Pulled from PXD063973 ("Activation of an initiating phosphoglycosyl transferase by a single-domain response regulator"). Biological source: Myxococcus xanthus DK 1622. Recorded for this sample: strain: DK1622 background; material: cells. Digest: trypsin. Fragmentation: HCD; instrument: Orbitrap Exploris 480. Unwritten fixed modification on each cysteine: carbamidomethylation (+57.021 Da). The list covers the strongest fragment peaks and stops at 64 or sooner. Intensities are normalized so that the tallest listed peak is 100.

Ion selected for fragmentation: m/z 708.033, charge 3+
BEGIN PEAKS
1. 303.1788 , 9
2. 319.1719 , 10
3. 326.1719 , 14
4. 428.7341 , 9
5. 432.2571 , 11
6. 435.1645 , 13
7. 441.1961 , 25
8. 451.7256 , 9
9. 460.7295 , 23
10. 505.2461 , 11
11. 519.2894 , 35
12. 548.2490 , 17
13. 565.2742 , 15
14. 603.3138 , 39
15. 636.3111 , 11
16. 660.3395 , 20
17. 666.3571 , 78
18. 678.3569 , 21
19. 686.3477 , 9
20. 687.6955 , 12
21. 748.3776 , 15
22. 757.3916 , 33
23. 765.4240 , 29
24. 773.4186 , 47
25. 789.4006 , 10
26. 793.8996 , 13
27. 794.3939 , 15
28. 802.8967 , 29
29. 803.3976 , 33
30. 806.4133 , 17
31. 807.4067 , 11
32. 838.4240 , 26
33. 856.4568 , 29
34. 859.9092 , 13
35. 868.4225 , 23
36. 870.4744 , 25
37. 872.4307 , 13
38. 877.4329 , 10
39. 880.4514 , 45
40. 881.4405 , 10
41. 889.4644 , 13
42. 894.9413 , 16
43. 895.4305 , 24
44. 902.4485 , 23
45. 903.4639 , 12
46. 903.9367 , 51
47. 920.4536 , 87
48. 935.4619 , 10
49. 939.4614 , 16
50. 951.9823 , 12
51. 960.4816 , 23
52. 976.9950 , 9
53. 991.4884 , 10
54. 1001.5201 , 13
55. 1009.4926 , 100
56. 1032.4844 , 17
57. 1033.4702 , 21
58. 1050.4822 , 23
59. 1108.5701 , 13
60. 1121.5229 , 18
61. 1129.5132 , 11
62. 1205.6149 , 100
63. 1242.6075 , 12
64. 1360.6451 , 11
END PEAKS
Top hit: QHDALLGAEDPKLSEMALLA - 90%
Modifications: none
Calculated mass: 2121.0776 Da
Bonds covered: 9 of 19
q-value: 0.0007
Species: Myxococcus xanthus
Observed mass: 2121.077 Da
Cleavage: one end was not made by the enzyme
Explained peaks:
BEGIN PEAKS
1. 303.1788 , 9 (?)
2. 319.1719 , 10 (?)
3. 326.1719 , 14 (?)
4. 428.7341 , 9 (?)
5. 432.2571 , 11 (?)
6. 435.1645 , 13 (b4-NH3)
7. 441.1961 , 25 (?)
8. 451.7256 , 9 (?)
9. 460.7295 , 23 (?)
10. 505.2461 , 11 (?)
11. 519.2894 , 35 (?)
12. 548.2490 , 17 (b5-NH3)
13. 565.2742 , 15 (b5)
14. 603.3138 , 39 (?)
15. 636.3111 , 11 (?)
16. 660.3395 , 20 (b6-H2O)
17. 666.3571 , 78 (?)
18. 678.3569 , 21 (b6)
19. 686.3477 , 9 (b13-NH3^2+)
20. 687.6955 , 12 (?)
21. 748.3776 , 15 (?)
22. 757.3916 , 33 (?)
23. 765.4240 , 29 (?)
24. 773.4186 , 47 (?)
25. 789.4006 , 10 (b8-NH3)
26. 793.8996 , 13 (b15-H2O^2+)
27. 794.3939 , 15 (b15-NH3^2+)
28. 802.8967 , 29 (b15^2+)
29. 803.3976 , 33 (b15^2+ isotope)
30. 806.4133 , 17 (b8)
31. 807.4067 , 11 (?)
32. 838.4240 , 26 (?)
33. 856.4568 , 29 (?)
34. 859.9092 , 13 (b16-NH3^2+)
35. 868.4225 , 23 (b16^2+)
36. 870.4744 , 25 (?)
37. 872.4307 , 13 (?)
38. 877.4329 , 10 (?)
39. 880.4514 , 45 (?)
40. 881.4405 , 10 (?)
41. 889.4644 , 13 (?)
42. 894.9413 , 16 (b17-H2O^2+)
43. 895.4305 , 24 (b17-NH3^2+)
44. 902.4485 , 23 (?)
45. 903.4639 , 12 (?)
46. 903.9367 , 51 (b17^2+)
47. 920.4536 , 87 (?)
48. 935.4619 , 10 (b9)
49. 939.4614 , 16 (?)
50. 951.9823 , 12 (b18-NH3^2+)
51. 960.4816 , 23 (b18^2+)
52. 976.9950 , 9 (?)
53. 991.4884 , 10 (?)
54. 1001.5201 , 13 (?)
55. 1009.4926 , 100 (?)
56. 1032.4844 , 17 (b10-H2O)
57. 1033.4702 , 21 (b10-NH3)
58. 1050.4822 , 23 (b10)
59. 1108.5701 , 13 (?)
60. 1121.5229 , 18 (?)
61. 1129.5132 , 11 (b11-H2O)
62. 1205.6149 , 100 (?)
63. 1242.6075 , 12 (?)
64. 1360.6451 , 11 (?)
END PEAKS